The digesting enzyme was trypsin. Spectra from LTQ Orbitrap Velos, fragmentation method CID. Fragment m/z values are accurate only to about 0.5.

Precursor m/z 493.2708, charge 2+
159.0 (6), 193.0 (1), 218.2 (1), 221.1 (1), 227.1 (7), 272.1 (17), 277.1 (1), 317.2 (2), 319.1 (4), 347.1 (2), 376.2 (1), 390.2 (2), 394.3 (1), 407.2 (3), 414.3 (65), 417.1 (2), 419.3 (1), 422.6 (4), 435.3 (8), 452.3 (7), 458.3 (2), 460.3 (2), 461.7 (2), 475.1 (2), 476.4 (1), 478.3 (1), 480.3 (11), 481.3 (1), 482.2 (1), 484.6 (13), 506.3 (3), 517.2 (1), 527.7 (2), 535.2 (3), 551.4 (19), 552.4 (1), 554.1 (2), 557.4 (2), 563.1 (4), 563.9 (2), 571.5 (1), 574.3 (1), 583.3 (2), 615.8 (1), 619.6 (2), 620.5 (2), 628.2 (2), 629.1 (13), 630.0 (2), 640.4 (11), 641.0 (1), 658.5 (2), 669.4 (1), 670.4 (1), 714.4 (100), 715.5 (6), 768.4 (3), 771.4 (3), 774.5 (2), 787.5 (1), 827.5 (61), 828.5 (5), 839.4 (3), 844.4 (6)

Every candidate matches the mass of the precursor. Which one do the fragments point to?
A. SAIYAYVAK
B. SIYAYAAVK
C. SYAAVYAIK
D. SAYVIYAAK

A, i.e. SAIYAYVAK. Series b and y, matched ions: 14 for A, 5 for B, 1 for C and 8 for D.

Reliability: 99%
Assignments: 480.3 y4 | 551.4 y5 | 714.4 y6 | 827.5 y7 | 414.3 y7++ | 159.0 b2 | 272.1 b3 | 435.3 b4 | 506.3 b5 | 768.4 b7 | 839.4 b8 | 407.2 a4 | 484.6 prec-H2O++ | 481.3 y4 isotope | 552.4 y5 isotope | 715.5 y6 isotope | 828.5 y7 isotope